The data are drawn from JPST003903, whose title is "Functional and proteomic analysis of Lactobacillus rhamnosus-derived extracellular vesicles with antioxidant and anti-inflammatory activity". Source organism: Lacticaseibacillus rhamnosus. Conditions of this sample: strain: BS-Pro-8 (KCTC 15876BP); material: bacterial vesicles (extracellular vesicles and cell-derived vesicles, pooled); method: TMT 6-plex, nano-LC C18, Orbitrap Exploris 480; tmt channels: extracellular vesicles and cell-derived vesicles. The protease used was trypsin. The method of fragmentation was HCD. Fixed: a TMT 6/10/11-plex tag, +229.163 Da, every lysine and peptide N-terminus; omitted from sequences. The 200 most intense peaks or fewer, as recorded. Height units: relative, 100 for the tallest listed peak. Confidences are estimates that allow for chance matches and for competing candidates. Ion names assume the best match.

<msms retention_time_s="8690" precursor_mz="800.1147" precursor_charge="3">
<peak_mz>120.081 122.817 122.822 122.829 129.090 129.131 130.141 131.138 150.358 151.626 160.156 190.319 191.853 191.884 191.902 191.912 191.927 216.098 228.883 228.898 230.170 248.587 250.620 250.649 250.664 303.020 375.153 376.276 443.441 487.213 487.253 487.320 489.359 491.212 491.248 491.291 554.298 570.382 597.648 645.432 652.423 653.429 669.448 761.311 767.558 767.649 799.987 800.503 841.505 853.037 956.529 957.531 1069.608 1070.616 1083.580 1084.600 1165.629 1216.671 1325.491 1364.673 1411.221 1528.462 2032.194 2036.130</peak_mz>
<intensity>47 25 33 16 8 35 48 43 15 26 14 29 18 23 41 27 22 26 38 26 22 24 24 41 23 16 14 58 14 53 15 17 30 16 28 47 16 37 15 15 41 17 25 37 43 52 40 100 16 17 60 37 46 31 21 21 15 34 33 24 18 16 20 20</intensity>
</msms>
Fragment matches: 956.529 b7, 376.276 y1, 130.141 reporter, 120.081 imm(F), 1069.608 b8, 131.138 reporter, 652.423 y3, 570.382 b3, 957.531 b7 M+1, 129.131 reporter, 1216.671 b9, 1070.616 b8 M+1, 489.359 y2, 669.448 b4, 230.170 intact tag, 1083.580 y7, 653.429 y3 M+1, 841.505 b6, 491.212 int. DDLF, 1165.629 y8-NH3
Putative IDs:
  VQIVGDDLFVTNTDYLK | 99%
Modifications: only the fixed ones | Elemental formula: C104[13C]8H178N22[15N]2O33 | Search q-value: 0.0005 | Protein's organism: Lacticaseibacillus rhamnosus | Neutral mass: 2397.322 Da | Order not shown by the fragments: V1-I3, G5-D6, T11-D14